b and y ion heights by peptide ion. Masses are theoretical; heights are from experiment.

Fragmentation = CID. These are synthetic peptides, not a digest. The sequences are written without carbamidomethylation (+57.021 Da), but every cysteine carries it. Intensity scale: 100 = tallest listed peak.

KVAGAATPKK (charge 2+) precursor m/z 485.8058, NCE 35
| 147.113 | 11 | [y1];
| 214.137 | 1 | [b5++];
| 228.171 | 3 | [b2];
| 275.208 | 9 | [y2];
| 299.208 | 2 | [b3];
| 300.179 | 4 | [b7++];
| 308.195 | 2 | [y6++];
| 336.706 | 1 | [y7++];
| 356.229 | 9 | [b4];
| 372.224 | 20 | [y8++];
| 372.261 | 20 | [y3];
| 421.758 | 11 | [y9++];
| 427.266 | 100 | [b5];
| 473.308 | 20 | [y4];
| 498.303 | 3 | [b6];
| 544.345 | 5 | [y5];
| 599.351 | 5 | [b7];
| 615.382 | 2 | [y6];
| 672.404 | 3 | [y7];
| 696.404 | 42 | [b8];
| 743.441 | 39 | [y8];
| 824.499 | 48 | [b9];
| 842.509 | 14 | [y9]

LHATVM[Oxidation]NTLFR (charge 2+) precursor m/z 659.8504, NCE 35
| 251.150 | 54 | [b2];
| 322.187 | 27 | [y2];
| 335.173 | 1 | [b6++];
| 392.195 | 1 | [b7++];
| 399.202 | 2 | [y6++];
| 423.235 | 5 | [b4];
| 435.271 | 4 | [y3];
| 499.260 | 1 | [y8++];
| 522.303 | 12 | [b5];
| 534.779 | 3 | [y9++];
| 536.319 | 5 | [y4];
| 572.795 | 2 | [b10++];
| 603.308 | 40 | [y10++];
| 669.339 | 2 | [b6];
| 783.382 | 2 | [b7];
| 797.397 | 23 | [y6];
| 884.429 | 4 | [b8];
| 896.466 | 14 | [y7];
| 997.514 | 47 | [y8];
| 1068.551 | 100 | [y9];
| 1144.582 | 9 | [b10];
| 1205.609 | 1 | [y10]

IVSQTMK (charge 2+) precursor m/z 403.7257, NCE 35
| 147.113 | 1 | [y1];
| 213.160 | 26 | [b2];
| 278.153 | 1 | [y2];
| 297.649 | 1 | [y5++];
| 300.192 | 1 | [b3];
| 347.184 | 1 | [y6++];
| 379.201 | 1 | [y3];
| 428.250 | 1 | [b4];
| 507.260 | 1 | [y4];
| 529.298 | 1 | [b5];
| 594.292 | 100 | [y5];
| 660.339 | 1 | [b6];
| 693.360 | 6 | [y6]

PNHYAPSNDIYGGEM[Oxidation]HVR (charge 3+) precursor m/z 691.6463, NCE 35
| 212.103 | 2 | [b2];
| 274.187 | 5 | [y2];
| 279.644 | 4 | [y4++];
| 292.135 | 1 | [b5++];
| 340.661 | 3 | [b6++];
| 344.166 | 1 | [y5++];
| 349.162 | 10 | [b3];
| 372.677 | 9 | [y6++];
| 384.177 | 2 | [b7++];
| 401.187 | 23 | [y7++];
| 411.246 | 10 | [y3];
| 441.199 | 3 | [b8++];
| 482.719 | 55 | [y8++];
| 498.712 | 72 | [b9++];
| 512.225 | 19 | [b4];
| 539.261 | 29 | [y9++];
| 555.254 | 30 | [b10++];
| 558.282 | 13 | [y4];
| 583.262 | 39 | [b5];
| 596.774 | 5 | [y10++];
| 636.786 | 16 | [b11++];
| 653.796 | 13 | [y11++];
| 665.297 | 13 | [b12++];
| 680.315 | 79 | [b6];
| 687.324 | 1 | [y5];
| 744.346 | 22 | [y6];
| 745.838 | 86 | [y13++];
| 758.329 | 3 | [b14++];
| 767.347 | 1 | [b7];
| 781.357 | 88 | [y14++];
| 801.367 | 89 | [y7];
| 831.846 | 3 | [b15++];
| 862.888 | 90 | [y15++];
| 881.390 | 4 | [b8];
| 900.376 | 26 | [b16++];
| 931.418 | 79 | [y16++];
| 949.910 | 26 | [b17++];
| 964.431 | 100 | [y8];
| 988.439 | 1 | [y17++];
| 996.417 | 32 | [b9];
| 1077.515 | 8 | [y9];
| 1109.501 | 27 | [b10];
| 1192.542 | 1 | [y10];
| 1272.564 | 7 | [b11];
| 1306.584 | 1 | [y11];
| 1329.586 | 2 | [b12];
| 1386.607 | 1 | [b13];
| 1393.616 | 1 | [y12];
| 1490.669 | 1 | [y13];
| 1515.650 | 1 | [b14];
| 1561.706 | 1 | [y14];
| 1662.685 | 1 | [b15]

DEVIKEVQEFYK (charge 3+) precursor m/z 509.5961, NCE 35
| 147.113 | 1 | [y1];
| 229.126 | 2 | [y3++];
| 245.077 | 33 | [b2];
| 293.166 | 1 | [b5++];
| 293.647 | 1 | [y4++];
| 310.176 | 1 | [y2];
| 344.145 | 12 | [b3];
| 357.676 | 3 | [y5++];
| 357.687 | 3 | [b6++];
| 407.211 | 3 | [y6++];
| 407.221 | 3 | [b7++];
| 457.229 | 6 | [b4];
| 457.245 | 6 | [y3];
| 471.251 | 6 | [b8++];
| 535.772 | 13 | [b9++];
| 535.779 | 13 | [y8++];
| 585.324 | 2 | [b5];
| 586.287 | 10 | [y4];
| 592.322 | 58 | [y9++];
| 609.306 | 1 | [b10++];
| 641.856 | 100 | [y10++];
| 690.838 | 2 | [b11++];
| 706.377 | 2 | [y11++];
| 714.346 | 10 | [y5];
| 714.367 | 10 | [b6];
| 813.414 | 3 | [y6];
| 813.435 | 3 | [b7];
| 941.494 | 1 | [b8];
| 942.457 | 1 | [y7];
| 1070.536 | 1 | [b9];
| 1070.552 | 1 | [y8];
| 1217.605 | 1 | [b10]

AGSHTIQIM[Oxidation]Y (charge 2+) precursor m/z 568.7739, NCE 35
| 182.081 | 3 | [y1];
| 216.098 | 1 | [b3];
| 284.148 | 1 | [b6++];
| 329.117 | 26 | [y2];
| 348.177 | 1 | [b7++];
| 353.157 | 1 | [b4];
| 404.719 | 7 | [b8++];
| 442.201 | 14 | [y3];
| 454.204 | 2 | [b5];
| 461.229 | 1 | [y7++];
| 478.237 | 100 | [b9++];
| 533.255 | 1 | [y9++];
| 567.289 | 1 | [b6];
| 570.259 | 1 | [y4];
| 683.343 | 1 | [y5];
| 695.347 | 18 | [b7];
| 784.391 | 1 | [y6];
| 808.431 | 37 | [b8];
| 921.450 | 1 | [y7];
| 955.467 | 9 | [b9];
| 1008.482 | 1 | [y8]

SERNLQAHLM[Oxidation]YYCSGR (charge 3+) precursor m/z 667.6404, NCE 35
| 187.095 | 1 | [b3++];
| 217.082 | 3 | [b2];
| 232.140 | 1 | [y2];
| 240.105 | 1 | [y4++];
| 244.117 | 5 | [b4++];
| 300.659 | 3 | [b5++];
| 319.172 | 6 | [y3];
| 321.637 | 4 | [y5++];
| 364.688 | 2 | [b6++];
| 373.183 | 4 | [b3];
| 400.206 | 3 | [b7++];
| 403.169 | 3 | [y6++];
| 468.736 | 100 | [b8++];
| 479.203 | 21 | [y4];
| 487.226 | 7 | [b4];
| 525.278 | 57 | [b9++];
| 533.228 | 16 | [y8++];
| 598.796 | 54 | [b10++];
| 600.310 | 19 | [b5];
| 601.758 | 28 | [y9++];
| 637.276 | 30 | [y10++];
| 642.266 | 36 | [y5];
| 680.327 | 11 | [b11++];
| 701.306 | 4 | [y11++];
| 728.369 | 24 | [b6];
| 757.848 | 4 | [y12++];
| 761.859 | 7 | [b12++];
| 799.406 | 55 | [b7];
| 805.330 | 62 | [y6];
| 814.869 | 7 | [y13++];
| 841.874 | 7 | [b13++];
| 885.390 | 10 | [b14++];
| 913.901 | 6 | [b15++];
| 936.465 | 36 | [b8];
| 952.365 | 47 | [y7];
| 957.441 | 1 | [y15++];
| 1049.549 | 7 | [b9];
| 1065.449 | 29 | [y8];
| 1196.584 | 1 | [b10];
| 1202.508 | 1 | [y9];
| 1273.545 | 2 | [y10];
| 1359.647 | 1 | [b11]

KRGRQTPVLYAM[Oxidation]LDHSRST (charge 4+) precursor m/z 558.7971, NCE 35
| 182.103 | 1 | [y3++];
| 207.098 | 1 | [y2];
| 209.466 | 1 | [b5+++];
| 234.777 | 2 | [y6+++];
| 249.667 | 6 | [b4++];
| 285.203 | 9 | [b2];
| 294.148 | 35 | [y5++];
| 313.696 | 6 | [b5++];
| 321.484 | 1 | [y8+++];
| 342.225 | 2 | [b3];
| 345.163 | 1 | [y9+++];
| 346.217 | 3 | [b9+++];
| 351.662 | 10 | [y6++];
| 363.199 | 5 | [y3];
| 364.220 | 2 | [b6++];
| 399.517 | 4 | [y10+++];
| 400.572 | 5 | [b10+++];
| 408.204 | 9 | [y7++];
| 424.251 | 8 | [b11+++];
| 437.212 | 2 | [y11+++];
| 450.231 | 43 | [y4];
| 462.280 | 7 | [b8++];
| 470.234 | 1 | [y12+++];
| 473.263 | 7 | [b12+++];
| 481.722 | 8 | [y8++];
| 498.326 | 6 | [b4];
| 510.957 | 9 | [b13+++];
| 518.822 | 31 | [b9++];
| 536.268 | 7 | [y14+++];
| 549.300 | 11 | [b14+++];
| 587.290 | 54 | [y5];
| 594.986 | 5 | [b15+++];
| 598.772 | 2 | [y10++];
| 600.354 | 43 | [b10++];
| 623.997 | 6 | [b16+++];
| 635.873 | 100 | [b11++];
| 655.314 | 7 | [y11++];
| 676.030 | 4 | [b17+++];
| 702.029 | 39 | [y18+++];
| 702.317 | 39 | [y6];
| 709.390 | 59 | [b12++];
| 727.432 | 4 | [b6];
| 753.375 | 12 | [y13++];
| 765.932 | 7 | [b13++];
| 803.898 | 3 | [y14++];
| 815.401 | 24 | [y7];
| 823.446 | 42 | [b14++];
| 824.485 | 10 | [b7];
| 867.928 | 3 | [y15++];
| 891.975 | 1 | [b15++];
| 923.553 | 1 | [b8];
| 935.491 | 1 | [b16++];
| 962.436 | 1 | [y8];
| 1033.473 | 1 | [y9];
| 1036.637 | 1 | [b9];
| 1052.539 | 1 | [y18++];
| 1196.536 | 1 | [y10];
| 1309.620 | 1 | [y11];
| 1408.689 | 1 | [y12];
| 1505.742 | 1 | [y13]

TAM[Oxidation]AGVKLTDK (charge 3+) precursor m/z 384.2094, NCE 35
| 147.113 | 20 | [y1];
| 173.092 | 10 | [b2];
| 182.097 | 3 | [y3++];
| 262.140 | 1 | [y2];
| 302.687 | 18 | [y5++];
| 320.127 | 1 | [b3];
| 338.178 | 17 | [b7++];
| 352.221 | 1 | [y6++];
| 363.187 | 100 | [y3];
| 391.165 | 4 | [b4];
| 394.720 | 9 | [b8++];
| 416.250 | 10 | [y8++];
| 445.244 | 20 | [b9++];
| 448.186 | 1 | [b5];
| 476.271 | 11 | [y4];
| 489.768 | 34 | [y9++];
| 502.758 | 11 | [b10++];
| 525.287 | 10 | [y10++];
| 547.254 | 18 | [b6];
| 604.366 | 28 | [y5];
| 675.349 | 7 | [b7];
| 760.456 | 1 | [y7];
| 788.433 | 4 | [b8]

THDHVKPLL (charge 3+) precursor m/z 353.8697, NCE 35
| 132.102 | 18 | [y1];
| 239.114 | 10 | [b2];
| 245.186 | 1 | [y2];
| 246.104 | 14 | [b4++];
| 285.205 | 7 | [y5++];
| 295.638 | 4 | [b5++];
| 342.239 | 17 | [y3];
| 353.734 | 1 | [y6++];
| 354.141 | 1 | [b3];
| 359.685 | 1 | [b6++];
| 408.212 | 3 | [b7++];
| 411.248 | 13 | [y7++];
| 464.754 | 100 | [b8++];
| 470.334 | 15 | [y4];
| 479.777 | 23 | [y8++];
| 491.200 | 12 | [b4];
| 569.402 | 8 | [y5];
| 590.268 | 6 | [b5];
| 706.461 | 1 | [y6];
| 718.363 | 3 | [b6];
| 815.416 | 1 | [b7];
| 821.488 | 1 | [y7]

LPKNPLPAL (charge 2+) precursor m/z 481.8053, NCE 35
| 132.102 | 1 | [y1];
| 203.139 | 2 | [y2];
| 211.144 | 4 | [b2];
| 227.145 | 1 | [b4++];
| 300.192 | 65 | [y3];
| 332.213 | 1 | [b6++];
| 339.239 | 3 | [b3];
| 380.739 | 3 | [b7++];
| 413.276 | 1 | [y4];
| 416.258 | 89 | [b8++];
| 425.263 | 100 | [y8++];
| 453.282 | 8 | [b4];
| 510.329 | 3 | [y5];
| 550.335 | 5 | [b5];
| 624.372 | 2 | [y6];
| 663.419 | 82 | [b6];
| 752.466 | 13 | [y7];
| 760.472 | 1 | [b7];
| 831.509 | 11 | [b8];
| 849.519 | 10 | [y8]

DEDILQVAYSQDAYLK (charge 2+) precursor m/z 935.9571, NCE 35
| 260.197 | 1 | [y2];
| 360.104 | 8 | [b3];
| 423.260 | 8 | [y3];
| 473.188 | 8 | [b4];
| 494.243 | 3 | [y8++];
| 494.297 | 3 | [y4];
| 579.295 | 1 | [y10++];
| 586.272 | 11 | [b5];
| 609.324 | 8 | [y5];
| 643.325 | 1 | [y11++];
| 699.867 | 2 | [y12++];
| 714.330 | 11 | [b6];
| 737.383 | 16 | [y6];
| 756.409 | 3 | [y13++];
| 813.399 | 47 | [b7];
| 824.415 | 56 | [y7];
| 878.444 | 1 | [y15++];
| 884.436 | 40 | [b8];
| 987.478 | 68 | [y8];
| 1047.499 | 36 | [b9];
| 1058.515 | 100 | [y9];
| 1134.531 | 12 | [b10];
| 1157.584 | 40 | [y10];
| 1262.590 | 4 | [b11];
| 1285.642 | 27 | [y11];
| 1377.617 | 3 | [b12];
| 1398.726 | 18 | [y12];
| 1448.654 | 12 | [b13];
| 1511.810 | 1 | [y13];
| 1611.717 | 12 | [b14];
| 1626.837 | 1 | [y14];
| 1724.801 | 9 | [b15];
| 1755.880 | 1 | [y15]